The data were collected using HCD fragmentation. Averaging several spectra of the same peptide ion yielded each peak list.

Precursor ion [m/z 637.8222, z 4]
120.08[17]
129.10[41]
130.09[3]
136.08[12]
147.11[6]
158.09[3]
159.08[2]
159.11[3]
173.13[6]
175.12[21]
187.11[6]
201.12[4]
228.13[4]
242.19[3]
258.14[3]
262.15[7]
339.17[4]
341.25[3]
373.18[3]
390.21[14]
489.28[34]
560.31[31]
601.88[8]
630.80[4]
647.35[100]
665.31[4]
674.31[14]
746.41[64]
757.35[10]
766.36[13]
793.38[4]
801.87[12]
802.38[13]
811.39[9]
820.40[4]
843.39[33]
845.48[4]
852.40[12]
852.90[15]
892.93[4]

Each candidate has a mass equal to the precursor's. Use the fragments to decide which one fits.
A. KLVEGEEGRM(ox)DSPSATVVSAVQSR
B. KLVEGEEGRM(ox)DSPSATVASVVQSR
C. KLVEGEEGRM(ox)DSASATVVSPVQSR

A

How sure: confident
Fragment ions: 175.12 -> y_1, 262.15 -> y_2, 390.21 -> y_3, 489.28 -> y_4, 560.31 -> y_5, 647.35 -> y_6, 746.41 -> y_7, 845.48 -> y_8, 242.19 -> b_2, 341.25 -> b_3, 630.80 -> b_11^2+, 674.31 -> b_12^2+, 766.36 -> b_14^2+, 801.87 -> b_15^2+, 852.40 -> b_16^2+, 158.09 -> y_1-NH3, 373.18 -> y_3-NH3, 665.31 -> b_12-H2O^2+, 757.35 -> b_14-H2O^2+, 843.39 -> b_16-H2O^2+, 892.93 -> b_17-H2O^2+, 159.08 -> int. SA, 159.11 -> int. VS-CO, 173.13 -> int. TV-CO, 187.11 -> int. VS, 201.12 -> int. TV, 228.13 -> int. VQ, 258.14 -> int. VSA, 802.38 -> b_15^2+ 13C, 852.90 -> b_16^2+ 13C